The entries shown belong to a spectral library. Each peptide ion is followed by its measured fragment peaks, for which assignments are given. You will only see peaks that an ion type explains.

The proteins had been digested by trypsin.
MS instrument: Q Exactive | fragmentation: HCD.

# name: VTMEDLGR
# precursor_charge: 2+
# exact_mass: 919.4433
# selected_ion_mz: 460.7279
|MZ|Intensity|label|
|---|---|---|
|72.081|999|immonium V|
|74.060|81|immonium T|
|84.045|25|immonium E-H2O|
|86.097|143|immonium L/I|
|102.055|15|immonium E|
|104.053|272|immonium M|
|143.117|41|int(LG-CO)|
|171.112|14|int(LG)|
|173.128|659|a2|
|175.118|87|y1|
|183.111|88|b2-H2O|
|201.122|351|b2|
|205.100|123|int(TM-CO)|
|215.083|18|int(TM-H2O)|
|232.139|59|y2|
|233.095|122|int(TM)|
|261.089|59|int(ME)|
|314.152|44|b3-H2O|
|345.222|316|y3|
|360.668|86|y6²⁺|
|376.114|19|int(MED)|
|411.193|17|y7²⁺|
|443.220|21|y4-NH3|
|571.280|44|y5-H2O|
|589.291|467|y5|
|720.330|872|y6|
|803.369|20|y7-H2O|
|821.378|352|y7|
$$$$
ID confidence: very high

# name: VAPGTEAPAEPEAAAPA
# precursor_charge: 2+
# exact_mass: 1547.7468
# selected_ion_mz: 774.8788
|MZ|Intensity|label|
|---|---|---|
|169.097|29|y2-H2O|
|171.112|12|b2|
|187.107|999|y2|
|227.101|53|int(EP)|
|256.127|12|int(PGT)|
|258.144|70|y3|
|298.138|106|int(EAP)|
|369.175|47|int(EAPA)|
|385.171|32|int(PGTE)|
|440.211|74|int(PEAAA)|
|456.206|74|int(PGTEA)|
|511.245|12|y6-H2O|
|524.231|30|int(PAEPE)|
|537.265|11|b6-H2O|
|555.274|25|b6|
|595.269|50|int(PAEPEA)|
|598.317|14|a7|
|608.301|25|b7-H2O|
|626.311|141|b7|
|737.343|90|y8-H2O|
|794.403|16|b9|
|808.379|19|y9-H2O|
|905.430|25|b10-H2O|
|923.441|161|b10|
|994.480|11|y11|
|1149.542|25|b12|
|1220.573|25|b13|
|1291.610|34|b14|
|1344.636|21|b15-H2O|
|1362.646|87|b15|
$$$$
ID confidence: very high

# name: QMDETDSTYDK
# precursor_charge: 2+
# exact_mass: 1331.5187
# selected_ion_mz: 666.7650
|MZ|Intensity|label|
|---|---|---|
|101.071|56|a1|
|102.055|64|immonium E|
|129.102|94|y1-H2O|
|130.086|46|y1-NH3|
|136.075|63|immonium Y|
|147.112|164|y1|
|217.081|62|int(TD)|
|232.110|120|a2|
|242.094|71|b2-H2O|
|243.078|121|b2-NH3|
|245.076|228|int(DE)|
|260.105|46|b2|
|262.138|209|y2|
|328.114|28|int(DET-H2O)|
|346.123|36|int(DET)|
|357.121|55|b3-H2O|
|358.105|158|b3-NH3|
|425.201|130|y3|
|486.161|26|b4-H2O|
|487.146|38|b4-NH3|
|526.248|79|y4|
|528.208|60|y9-H2O²⁺|
|588.196|56|b5-NH3|
|613.281|199|y5|
|657.758|999|prec-H2O²⁺|
|702.237|60|b6-H2O|
|728.306|244|y6|
|811.345|28|y7-H2O|
|829.353|376|y7|
|940.382|64|y8-H2O|
|958.394|104|y8|
|1055.418|30|y9-H2O|
|1073.421|341|y9|
|1168.399|68|b10-H2O|
|1204.462|46|y10|
$$$$
ID confidence: very high

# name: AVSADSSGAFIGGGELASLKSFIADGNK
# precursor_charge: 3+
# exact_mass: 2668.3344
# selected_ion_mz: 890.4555
|MZ|Intensity|label|
|---|---|---|
|187.107|248|int(VS)|
|201.122|99|int(SL)|
|240.133|228|b3-H2O|
|258.144|292|b3|
|274.102|360|int(SAD)|
|311.170|242|b4-H2O|
|318.176|432|y3|
|361.132|87|int(SADS)|
|433.203|135|y4|
|444.207|149|b5|
|447.221|96|int(FIAD)|
|504.239|223|y5|
|617.322|114|y6|
|728.320|113|b9-H2O|
|803.923|183|y16²⁺|
|832.433|999|y17²⁺|
|851.420|282|y8|
|884.779|90|prec-NH3³⁺|
|962.509|830|y19²⁺|
|979.521|161|y9|
|998.029|287|y20²⁺|
|1026.540|801|y21²⁺|
|1061.542|144|y22-NH3²⁺|
|1070.053|526|y22²⁺|
|1113.569|672|y23²⁺|
|1171.084|582|y24²⁺|
|1179.627|199|y11|
|1206.601|272|y25²⁺|
|1241.120|83|y26-H2O²⁺|
|1250.127|651|y26²⁺|
|1363.757|106|y13|
|1606.842|133|y16|
|1663.860|354|y17|
|1776.941|89|y18|
$$$$
ID confidence: high